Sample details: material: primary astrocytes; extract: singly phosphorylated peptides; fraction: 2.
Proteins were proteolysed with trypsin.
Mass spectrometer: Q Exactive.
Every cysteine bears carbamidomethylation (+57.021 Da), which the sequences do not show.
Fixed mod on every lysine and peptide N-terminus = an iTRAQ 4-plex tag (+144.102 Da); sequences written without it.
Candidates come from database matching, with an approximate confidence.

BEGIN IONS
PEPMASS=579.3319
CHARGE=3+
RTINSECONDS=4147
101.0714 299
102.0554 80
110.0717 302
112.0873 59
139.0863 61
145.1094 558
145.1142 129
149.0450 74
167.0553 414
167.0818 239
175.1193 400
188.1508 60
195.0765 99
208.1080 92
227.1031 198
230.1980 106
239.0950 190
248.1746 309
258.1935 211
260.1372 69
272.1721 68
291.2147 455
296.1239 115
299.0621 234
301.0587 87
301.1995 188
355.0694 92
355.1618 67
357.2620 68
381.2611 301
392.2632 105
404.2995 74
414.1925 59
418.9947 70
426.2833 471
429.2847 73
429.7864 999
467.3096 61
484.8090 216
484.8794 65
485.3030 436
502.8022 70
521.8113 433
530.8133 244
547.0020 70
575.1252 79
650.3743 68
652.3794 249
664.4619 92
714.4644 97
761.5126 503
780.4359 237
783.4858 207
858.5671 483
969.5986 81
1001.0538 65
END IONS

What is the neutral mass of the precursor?
Take the m/z, subtract 1.00728, multiply what remains by 3, and you get 1734.974 Da.

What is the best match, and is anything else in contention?
LVS(ph)PEQPPKTK, probability 99%

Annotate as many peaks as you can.
101.0714 immonium Q
102.0554 immonium E
145.1094 whole tag
227.1031 internal PE
230.1980 a1
258.1935 b1
291.2147 y1
355.1618 internal PEQ
357.2620 b2
381.2611 y4^2+
392.2632 y2
426.2833 b3-98
429.7864 y5^2+
467.3096 internal PPK
484.8090 y6-18^2+
485.3030 y6-17^2+
652.3794 b5-98
664.4619 y3
761.5126 y4
780.4359 b6-98
858.5671 y5
969.5986 y6-17

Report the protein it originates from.
Band 4.1-like protein 2 (Epb41l2, O70318), residues 490 to 500.

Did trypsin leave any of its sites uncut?
The peptide has 1, after K9.

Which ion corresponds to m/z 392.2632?
For m/z 392.2632, the assignment is y2: the last 2 residues (TK), charge 1+.